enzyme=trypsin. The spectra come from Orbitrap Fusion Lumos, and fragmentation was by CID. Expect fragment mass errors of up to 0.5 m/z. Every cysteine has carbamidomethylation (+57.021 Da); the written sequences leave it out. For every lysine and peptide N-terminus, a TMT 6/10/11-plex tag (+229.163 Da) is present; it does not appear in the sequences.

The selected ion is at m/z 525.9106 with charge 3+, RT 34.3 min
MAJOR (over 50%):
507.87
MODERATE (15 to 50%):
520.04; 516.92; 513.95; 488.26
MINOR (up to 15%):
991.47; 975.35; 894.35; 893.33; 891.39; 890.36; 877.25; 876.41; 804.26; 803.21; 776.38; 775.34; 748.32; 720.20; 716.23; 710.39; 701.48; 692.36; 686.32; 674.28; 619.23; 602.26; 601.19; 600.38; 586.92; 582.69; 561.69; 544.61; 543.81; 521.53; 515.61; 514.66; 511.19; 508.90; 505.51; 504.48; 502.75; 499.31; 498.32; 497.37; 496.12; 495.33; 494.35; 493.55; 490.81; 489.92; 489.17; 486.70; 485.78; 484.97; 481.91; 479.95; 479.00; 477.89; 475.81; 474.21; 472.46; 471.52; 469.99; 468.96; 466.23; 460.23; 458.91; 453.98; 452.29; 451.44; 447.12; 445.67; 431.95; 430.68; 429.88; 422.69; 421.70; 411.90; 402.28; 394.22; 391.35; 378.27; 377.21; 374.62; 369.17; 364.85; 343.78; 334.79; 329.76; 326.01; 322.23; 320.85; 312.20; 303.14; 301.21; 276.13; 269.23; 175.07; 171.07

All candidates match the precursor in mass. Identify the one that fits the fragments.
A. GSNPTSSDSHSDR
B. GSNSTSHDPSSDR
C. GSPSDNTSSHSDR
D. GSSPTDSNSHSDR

A, namely GSNPTSSDSHSDR.

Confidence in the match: 0.99
What each peak is: precursor-H2O(3+) at 520.04 | y4 at 513.95 | b3 or b8(2+) at 488.26 | y8 at 890.36 | y5 at 601.19 | b12(2+) at 701.48 | y7 at 803.21 | y3 at 377.21 | y6 at 716.23 | y8(2+) at 445.67 | b5 at 686.32 | y5 isotope at 602.26 | y7(2+) at 402.28 | y7 isotope at 804.26 | y8 isotope at 891.39